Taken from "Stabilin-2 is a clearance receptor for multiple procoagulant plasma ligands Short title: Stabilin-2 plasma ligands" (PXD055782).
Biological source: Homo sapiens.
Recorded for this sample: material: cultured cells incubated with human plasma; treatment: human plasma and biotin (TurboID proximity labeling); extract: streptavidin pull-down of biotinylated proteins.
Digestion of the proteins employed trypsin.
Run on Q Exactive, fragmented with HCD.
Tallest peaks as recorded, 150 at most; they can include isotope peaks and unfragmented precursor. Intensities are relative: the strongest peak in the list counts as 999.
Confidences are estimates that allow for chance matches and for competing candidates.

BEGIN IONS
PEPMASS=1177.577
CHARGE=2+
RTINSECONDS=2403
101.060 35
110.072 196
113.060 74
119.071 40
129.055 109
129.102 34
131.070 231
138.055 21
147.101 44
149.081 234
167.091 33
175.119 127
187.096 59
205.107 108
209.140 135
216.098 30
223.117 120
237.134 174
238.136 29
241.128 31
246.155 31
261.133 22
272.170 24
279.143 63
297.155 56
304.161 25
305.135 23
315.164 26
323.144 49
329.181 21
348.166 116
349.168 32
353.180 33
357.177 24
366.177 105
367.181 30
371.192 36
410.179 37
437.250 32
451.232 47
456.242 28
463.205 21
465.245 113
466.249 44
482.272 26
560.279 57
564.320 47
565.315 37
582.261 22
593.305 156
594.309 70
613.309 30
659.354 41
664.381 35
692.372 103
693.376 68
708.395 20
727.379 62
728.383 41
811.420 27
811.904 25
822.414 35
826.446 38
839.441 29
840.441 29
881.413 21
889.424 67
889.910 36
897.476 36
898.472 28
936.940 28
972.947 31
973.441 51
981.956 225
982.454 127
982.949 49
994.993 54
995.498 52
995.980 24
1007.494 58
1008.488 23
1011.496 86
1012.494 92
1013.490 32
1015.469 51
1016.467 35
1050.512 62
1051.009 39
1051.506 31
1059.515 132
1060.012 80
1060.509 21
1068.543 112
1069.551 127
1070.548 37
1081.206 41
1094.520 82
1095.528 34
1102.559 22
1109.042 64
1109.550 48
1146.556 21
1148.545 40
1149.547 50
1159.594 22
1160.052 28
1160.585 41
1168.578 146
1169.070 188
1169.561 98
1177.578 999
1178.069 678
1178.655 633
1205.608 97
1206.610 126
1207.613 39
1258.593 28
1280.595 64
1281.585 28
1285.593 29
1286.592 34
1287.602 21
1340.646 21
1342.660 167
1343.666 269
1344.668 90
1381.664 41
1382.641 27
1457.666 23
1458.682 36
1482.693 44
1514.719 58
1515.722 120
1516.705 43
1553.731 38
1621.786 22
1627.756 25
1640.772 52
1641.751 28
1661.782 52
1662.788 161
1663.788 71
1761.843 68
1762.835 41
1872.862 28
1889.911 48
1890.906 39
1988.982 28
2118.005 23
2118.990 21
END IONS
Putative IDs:
#1 HVEVQVFGDHHGN[+0.9840]AVYLFER	fair, 75%
Fragment assignments: 175.119 -> y1, 304.161 -> y2, 451.232 -> y3, 564.320 -> y4, 727.379 -> y5, 826.446 -> y6, 897.476 -> y7, 1012.494 -> y8, 1069.551 -> y9, 1206.610 -> y10, 1343.666 -> y11, 1458.682 -> y12, 1515.722 -> y13, 1662.788 -> y14, 1761.843 -> y15, 881.413 -> y15++, 1889.911 -> y16, 1988.982 -> y17, 994.993 -> y17++, 2118.005 -> y18, 1059.515 -> y18++, 1109.042 -> y19++, 237.134 -> b2, 366.177 -> b3, 465.245 -> b4, 593.305 -> b5, 692.372 -> b6, 839.441 -> b7, 1011.496 -> b9, 1148.545 -> b10, 1285.593 -> b11, 1457.666 -> b13, 1627.756 -> b15, 1872.862 -> y16-NH3, 936.940 -> y16-NH3++, 1050.512 -> y18-H2O++, 348.166 -> b3-H2O, 822.414 -> b7-NH3, 209.140 -> a2, 437.250 -> a4, 664.381 -> a6, 1168.578 -> precursor-H2O++, 1177.578 -> precursor++, 357.177 -> EVQ internal, 110.072 -> immonium H, 238.136 -> b2 M+1, 349.168 -> b3-H2O M+1, 367.181 -> b3 M+1, 466.249 -> b4 M+1, 594.309 -> b5 M+1, 693.376 -> b6 M+1, 728.383 -> y5 M+1, 840.441 -> b7 M+1, 898.472 -> y7 M+1, 995.498 -> y17++ M+1, 1013.490 -> y8 M+1, 1051.009 -> y18-H2O++ M+1, 1051.506 -> y18-H2O++ M+2, 1060.012 -> y18++ M+1, 1060.509 -> y18++ M+2, 1070.548 -> y9 M+1, 1109.550 -> y19++ M+1, 1149.547 -> b10 M+1, 1169.070 -> precursor-H2O++ M+1, 1207.613 -> y10 M+1, 1286.592 -> b11 M+1, 1287.602 -> b11 M+2, 1344.668 -> y11 M+1, 1663.788 -> y14 M+1, 1762.835 -> y15 M+1, 1890.906 -> y16 M+1